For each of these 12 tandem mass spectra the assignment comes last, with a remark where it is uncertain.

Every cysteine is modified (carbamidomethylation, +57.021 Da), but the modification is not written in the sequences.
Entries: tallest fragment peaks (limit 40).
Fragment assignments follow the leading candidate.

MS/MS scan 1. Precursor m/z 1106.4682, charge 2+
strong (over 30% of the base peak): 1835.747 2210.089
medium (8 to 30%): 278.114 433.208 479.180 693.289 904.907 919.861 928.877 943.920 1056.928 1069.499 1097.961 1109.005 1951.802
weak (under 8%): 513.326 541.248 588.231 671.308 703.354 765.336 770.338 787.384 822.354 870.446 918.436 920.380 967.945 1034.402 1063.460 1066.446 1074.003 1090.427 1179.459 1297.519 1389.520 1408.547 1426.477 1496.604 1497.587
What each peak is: 433.21 y3 +EER | 693.29 y5 +ME | 1066.45 y8 +MIE | 1496.60 y12 | 1835.75 y15 +PQN | 1056.93 y17 2+ +YN | 787.38 b7 | 1408.55 y11-NH3 | 770.34 b7-NH3 | 1097.96 p-NH3 2+
Interpretation: VYNPQNAEDDMIEMEEER 90%
Molecular formula: C90H138N24O37S2 | Protein: Nucleobindin-2 (Nucb2, P81117) | Protein positions: 277-294 | Protein's organism: Mus musculus

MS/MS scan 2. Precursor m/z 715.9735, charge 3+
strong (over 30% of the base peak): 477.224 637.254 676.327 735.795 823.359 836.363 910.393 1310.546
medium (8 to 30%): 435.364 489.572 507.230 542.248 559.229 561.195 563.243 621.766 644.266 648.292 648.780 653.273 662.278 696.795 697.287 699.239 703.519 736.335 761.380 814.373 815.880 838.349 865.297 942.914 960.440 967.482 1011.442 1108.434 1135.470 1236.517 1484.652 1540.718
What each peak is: 477.22 y5 | 637.25 y6 +C | 736.34 y7 +V | 823.36 y8 +S | 910.39 y9 +S | 1011.44 y10 +T | 1310.55 y13 +PSD | 735.80 y14 2+ +C | 563.24 b5 | 676.33 b6 +I | 836.36 b7 +C | 1135.47 b10 +PSD | 1236.52 b11 +T | 662.28 b12 2+ +S | 559.23 b10-H2O 2+ | 653.27 b12-H2O 2+ | 696.80 b13-H2O 2+ | 697.29 b13-NH3 2+
Interpretation: KDGDFICPSDTSSVCGTDGK 90%
Molecular formula: C86H136N24O36S2 | Protein: Serine peptidase inhibitor, Kazal type 5 (Spink5, Q148R4) | Protein positions: 106-125 | Protein's organism: Mus musculus

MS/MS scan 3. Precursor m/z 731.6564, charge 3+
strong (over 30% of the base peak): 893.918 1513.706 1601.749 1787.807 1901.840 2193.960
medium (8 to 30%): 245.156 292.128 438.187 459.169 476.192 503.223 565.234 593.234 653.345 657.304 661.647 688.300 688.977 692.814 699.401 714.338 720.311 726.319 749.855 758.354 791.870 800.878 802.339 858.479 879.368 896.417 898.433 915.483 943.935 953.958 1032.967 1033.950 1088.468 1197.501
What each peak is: none made
Interpretation: none found

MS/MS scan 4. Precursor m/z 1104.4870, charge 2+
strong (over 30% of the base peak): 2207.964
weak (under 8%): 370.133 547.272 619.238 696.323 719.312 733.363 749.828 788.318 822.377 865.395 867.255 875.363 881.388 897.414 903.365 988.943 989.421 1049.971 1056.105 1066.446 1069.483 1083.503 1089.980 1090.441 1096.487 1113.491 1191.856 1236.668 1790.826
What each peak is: none made
Interpretation: no reliable match

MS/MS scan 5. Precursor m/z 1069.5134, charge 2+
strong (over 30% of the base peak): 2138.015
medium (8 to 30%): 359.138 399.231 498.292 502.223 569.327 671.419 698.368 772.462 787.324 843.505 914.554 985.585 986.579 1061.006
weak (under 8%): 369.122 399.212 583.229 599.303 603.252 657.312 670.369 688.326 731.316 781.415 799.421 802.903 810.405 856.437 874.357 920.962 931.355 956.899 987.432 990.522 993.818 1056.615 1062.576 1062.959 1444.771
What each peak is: 359.14 b3 +CPT | 787.32 b7 | 399.23 y3-H2O | 1061.01 p-NH3 2+ | 2138.02 p
Interpretation: CPTADELQAYTTQLEELR 35%

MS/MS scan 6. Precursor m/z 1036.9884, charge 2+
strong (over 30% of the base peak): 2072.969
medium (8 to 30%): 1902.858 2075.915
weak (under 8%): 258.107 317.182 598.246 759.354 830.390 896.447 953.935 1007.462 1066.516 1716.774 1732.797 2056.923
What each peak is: none made
Interpretation: no confident match

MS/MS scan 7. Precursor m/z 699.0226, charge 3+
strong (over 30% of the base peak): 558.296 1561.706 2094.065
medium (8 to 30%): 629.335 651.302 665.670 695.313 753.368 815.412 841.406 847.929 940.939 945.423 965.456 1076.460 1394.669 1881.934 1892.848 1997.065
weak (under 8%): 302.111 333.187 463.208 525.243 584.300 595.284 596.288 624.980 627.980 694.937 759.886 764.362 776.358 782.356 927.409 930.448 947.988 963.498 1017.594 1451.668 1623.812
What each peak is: none made
Interpretation: no confident match

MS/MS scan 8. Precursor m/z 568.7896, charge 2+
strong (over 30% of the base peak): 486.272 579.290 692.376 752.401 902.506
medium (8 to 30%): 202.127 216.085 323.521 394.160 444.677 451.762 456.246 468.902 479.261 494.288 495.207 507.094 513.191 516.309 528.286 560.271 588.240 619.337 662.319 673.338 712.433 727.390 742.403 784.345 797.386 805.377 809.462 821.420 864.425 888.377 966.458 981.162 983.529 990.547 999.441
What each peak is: none made
Interpretation: unknown

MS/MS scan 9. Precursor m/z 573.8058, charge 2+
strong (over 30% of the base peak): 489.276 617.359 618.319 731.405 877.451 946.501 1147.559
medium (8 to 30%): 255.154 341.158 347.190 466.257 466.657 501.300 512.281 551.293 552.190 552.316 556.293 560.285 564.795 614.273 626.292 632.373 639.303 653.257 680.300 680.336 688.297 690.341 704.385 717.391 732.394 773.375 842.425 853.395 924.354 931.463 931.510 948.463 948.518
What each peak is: none made
Interpretation: no confident match

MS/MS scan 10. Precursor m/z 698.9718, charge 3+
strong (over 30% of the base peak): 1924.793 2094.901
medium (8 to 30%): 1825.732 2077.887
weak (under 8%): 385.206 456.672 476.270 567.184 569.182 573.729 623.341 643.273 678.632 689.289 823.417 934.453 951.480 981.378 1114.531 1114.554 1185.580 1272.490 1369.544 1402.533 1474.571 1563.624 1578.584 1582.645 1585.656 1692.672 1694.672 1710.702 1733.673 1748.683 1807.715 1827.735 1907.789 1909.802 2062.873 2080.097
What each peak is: none made
Interpretation: no confident match

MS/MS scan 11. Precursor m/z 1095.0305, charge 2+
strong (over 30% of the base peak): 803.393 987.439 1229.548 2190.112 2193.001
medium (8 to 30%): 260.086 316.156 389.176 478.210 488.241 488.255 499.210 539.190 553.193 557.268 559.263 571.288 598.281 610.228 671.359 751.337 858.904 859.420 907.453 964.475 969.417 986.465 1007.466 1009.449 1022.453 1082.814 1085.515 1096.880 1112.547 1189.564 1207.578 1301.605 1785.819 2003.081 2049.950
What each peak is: none made
Interpretation: none found

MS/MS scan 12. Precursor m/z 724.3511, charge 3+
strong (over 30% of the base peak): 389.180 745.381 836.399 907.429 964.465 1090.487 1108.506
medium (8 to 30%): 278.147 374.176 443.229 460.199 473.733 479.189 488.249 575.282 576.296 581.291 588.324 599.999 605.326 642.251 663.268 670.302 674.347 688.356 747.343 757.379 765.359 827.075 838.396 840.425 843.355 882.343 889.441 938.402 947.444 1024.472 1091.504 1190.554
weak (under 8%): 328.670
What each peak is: none made
Interpretation: not identified

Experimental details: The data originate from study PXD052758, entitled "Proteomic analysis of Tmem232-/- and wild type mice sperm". Sample source (organism): Mus musculus. The study asks how loss of the transmembrane protein TMEM232 causes immotile, malformed sperm and male infertility in mice. Sperm from caudal epididymides of three Tmem232 knockout and three wild-type adult mice were compared by TMT-labelled quantitative proteomics. The proteins were cleaved with trypsin. Run on timsTOF Pro. Where isotope peaks gave a fragment's charge, it was converted to its singly charged m/z.